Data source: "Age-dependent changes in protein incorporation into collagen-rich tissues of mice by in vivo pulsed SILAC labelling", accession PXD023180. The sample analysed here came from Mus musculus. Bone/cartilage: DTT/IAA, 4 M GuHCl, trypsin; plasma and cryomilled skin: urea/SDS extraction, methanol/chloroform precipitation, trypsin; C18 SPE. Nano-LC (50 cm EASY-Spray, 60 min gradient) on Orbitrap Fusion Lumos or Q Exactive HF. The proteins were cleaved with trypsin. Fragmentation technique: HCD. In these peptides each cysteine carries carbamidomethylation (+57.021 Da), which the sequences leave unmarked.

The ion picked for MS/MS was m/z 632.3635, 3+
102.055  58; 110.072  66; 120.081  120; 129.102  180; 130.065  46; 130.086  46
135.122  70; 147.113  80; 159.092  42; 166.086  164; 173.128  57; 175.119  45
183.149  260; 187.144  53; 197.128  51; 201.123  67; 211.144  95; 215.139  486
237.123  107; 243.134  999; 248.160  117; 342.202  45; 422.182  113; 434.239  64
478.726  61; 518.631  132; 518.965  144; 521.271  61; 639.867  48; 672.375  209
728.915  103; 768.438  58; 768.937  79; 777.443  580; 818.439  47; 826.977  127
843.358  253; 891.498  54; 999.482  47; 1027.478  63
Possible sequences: {"IEVPISGRPKPSISWTK": "firm"}
Mods: none; Calculated monoisotopic mass: 1894.0676 Da; Share of listed intensity explained: 77%; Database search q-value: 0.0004; Observed mass: 1894.069 Da
What each peak is:
102.055  58 "Imm-E"; 110.072  66 "none"; 120.081  120 "none"; 129.102  180 "y1-H2O+"; 130.065  46 "none"; 130.086  46 "y1-NH3+"
135.122  70 "none"; 147.113  80 "y1+"; 159.092  42 "Imm-W"; 166.086  164 "none"; 173.128  57 "int IS-CO"; 175.119  45 "none"
183.149  260 "int PI-CO"; 187.144  53 "none"; 197.128  51 "int VP"; 201.123  67 "int IS"; 211.144  95 "int PI"; 215.139  486 "a2+"
237.123  107 "none"; 243.134  999 "b2+"; 248.160  117 "y2+"; 342.202  45 "b3+"; 422.182  113 "none"; 434.239  64 "y3+"
478.726  61 "none"; 518.631  132 "y14+++"; 518.965  144 "y14+++ M+1"; 521.271  61 "y4+"; 639.867  48 "none"; 672.375  209 "y12++"
728.915  103 "y13++"; 768.438  58 "y14-H2O++"; 768.937  79 "y14-H2O++ M+1"; 777.443  580 "y14++"; 818.439  47 "y7+"; 826.977  127 "y15++"
843.358  253 "none"; 891.498  54 "y16++"; 999.482  47 "none"; 1027.478  63 "none"